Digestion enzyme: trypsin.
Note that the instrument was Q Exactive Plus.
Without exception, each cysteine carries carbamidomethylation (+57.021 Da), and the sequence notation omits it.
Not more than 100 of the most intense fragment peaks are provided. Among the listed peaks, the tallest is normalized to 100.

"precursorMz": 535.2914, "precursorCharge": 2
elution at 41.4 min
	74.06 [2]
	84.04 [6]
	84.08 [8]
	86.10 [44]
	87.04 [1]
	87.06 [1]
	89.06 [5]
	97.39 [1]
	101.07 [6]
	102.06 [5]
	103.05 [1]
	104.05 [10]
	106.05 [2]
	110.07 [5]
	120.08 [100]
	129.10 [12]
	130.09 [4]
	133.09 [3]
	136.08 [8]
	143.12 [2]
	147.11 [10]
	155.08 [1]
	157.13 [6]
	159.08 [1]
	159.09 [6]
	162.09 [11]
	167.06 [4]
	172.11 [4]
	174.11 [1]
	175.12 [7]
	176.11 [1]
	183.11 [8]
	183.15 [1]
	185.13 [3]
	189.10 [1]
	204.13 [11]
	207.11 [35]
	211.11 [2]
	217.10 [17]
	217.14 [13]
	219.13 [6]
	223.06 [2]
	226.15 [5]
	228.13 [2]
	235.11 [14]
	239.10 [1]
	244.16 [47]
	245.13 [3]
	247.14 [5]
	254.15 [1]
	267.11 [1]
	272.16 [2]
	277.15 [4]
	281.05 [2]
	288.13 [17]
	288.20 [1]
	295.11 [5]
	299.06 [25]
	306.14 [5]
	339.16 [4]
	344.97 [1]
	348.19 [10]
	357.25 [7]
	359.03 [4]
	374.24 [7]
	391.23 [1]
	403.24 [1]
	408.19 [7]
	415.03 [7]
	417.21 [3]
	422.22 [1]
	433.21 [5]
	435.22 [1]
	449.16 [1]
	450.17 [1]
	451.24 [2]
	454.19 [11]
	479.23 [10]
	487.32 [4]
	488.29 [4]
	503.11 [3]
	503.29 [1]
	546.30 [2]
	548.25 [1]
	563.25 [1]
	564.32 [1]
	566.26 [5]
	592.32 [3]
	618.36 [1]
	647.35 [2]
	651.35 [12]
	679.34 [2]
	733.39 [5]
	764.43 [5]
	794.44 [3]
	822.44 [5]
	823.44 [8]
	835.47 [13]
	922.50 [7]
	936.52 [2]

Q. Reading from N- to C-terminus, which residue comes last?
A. That is lysine (K).

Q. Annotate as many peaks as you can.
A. 84.08 (immonium K-NH3) | 86.10 (immonium L/I) | 104.05 (immonium M) | 120.08 (immonium F) | 129.10 (y1-H2O) | 130.09 (y1-NH3) | 136.08 (immonium Y) | 147.11 (y1) | 157.13 (internal AL-CO) | 185.13 (internal AL) | 207.11 (a2) | 217.10 (b2-H2O) | 217.14 (internal MI-CO) | 226.15 (y2-H2O) | 235.11 (b2) | 244.16 (y2) | 245.13 (internal MI) | 254.15 (internal SAL-H2O) | 267.11 (internal YM-CO) | 272.16 (internal SAL) | 277.15 (internal LY) | 288.13 (b3-H2O) | 295.11 (internal YM) | 306.14 (b3) | 348.19 (internal ALY) | 357.25 (y3) | 408.19 (internal LYM) | 435.22 (internal SALY) | 479.23 (internal ALYM) | 488.29 (y4) | 651.35 (y5) | 764.43 (y6) | 835.47 (y7) | 922.50 (y8)

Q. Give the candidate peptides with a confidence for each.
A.
1. FSALYMIPK (confident, 99%)